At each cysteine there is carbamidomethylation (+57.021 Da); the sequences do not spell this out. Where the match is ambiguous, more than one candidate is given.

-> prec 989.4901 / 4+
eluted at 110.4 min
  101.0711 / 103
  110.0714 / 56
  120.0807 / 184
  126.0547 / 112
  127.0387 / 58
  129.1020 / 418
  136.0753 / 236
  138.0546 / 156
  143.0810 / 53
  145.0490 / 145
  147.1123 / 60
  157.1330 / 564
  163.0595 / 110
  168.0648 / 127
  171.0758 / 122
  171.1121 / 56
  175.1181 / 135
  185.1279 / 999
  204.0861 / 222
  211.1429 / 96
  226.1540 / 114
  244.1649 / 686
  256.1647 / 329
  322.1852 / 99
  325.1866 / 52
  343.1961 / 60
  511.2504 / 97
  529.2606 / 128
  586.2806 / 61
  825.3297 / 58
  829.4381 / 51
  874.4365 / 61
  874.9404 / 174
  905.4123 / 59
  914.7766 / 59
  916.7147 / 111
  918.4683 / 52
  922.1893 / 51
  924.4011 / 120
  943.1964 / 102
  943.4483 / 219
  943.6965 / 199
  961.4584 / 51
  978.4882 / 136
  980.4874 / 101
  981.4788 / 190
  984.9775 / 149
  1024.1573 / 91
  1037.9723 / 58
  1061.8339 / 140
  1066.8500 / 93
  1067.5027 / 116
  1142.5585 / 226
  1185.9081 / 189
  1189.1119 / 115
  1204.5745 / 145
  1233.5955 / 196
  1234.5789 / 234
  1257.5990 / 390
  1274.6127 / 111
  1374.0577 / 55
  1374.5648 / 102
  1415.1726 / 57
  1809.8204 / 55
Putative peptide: LAASGEGGLQELSGHFENQKVMYGFCSVKDSQAALPK via the M+1 peak - 55%; or LAASGEGGLQELSGHFEN(deam)QKVMYGFCSVKDSQAALPK - 20%; or LAASGEGGLQELSGHFENQ(deam)KVMYGFCSVKDSQAALPK - 10%
Protein: Drebrin (DBN1, Q16643)
Fragment annotation (first sequence): {"y1+": 147.1123, "y2+": 244.1649, "y8+": 829.4381, "y25+++": 943.4483, "y27+++": 1024.1573, "y28+++": 1066.8500, "y33+++": 1204.5745, "y34+++": 1233.5955, "y35++++": 943.1964, "b2+": 185.1279, "b3+": 256.1647, "b4+": 343.1961, "b6+": 529.2606, "b7+": 586.2806, "b22++": 1142.5585, "y1-H2O+": 129.1020, "y2-H2O+": 226.1540, "b4-H2O+": 325.1866, "b6-H2O+": 511.2504, "a2+": 157.1330, "parent-NH3++++": 984.9775, "internal AA": 143.0810, "internal GL": 171.1121, "internal LP": 211.1429, "immonium Q": 101.0711, "immonium H": 110.0714, "immonium F": 120.0807, "immonium Y": 136.0753}

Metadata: organism=Homo sapiens. The proteins were cleaved with trypsin. The data were collected using HCD fragmentation.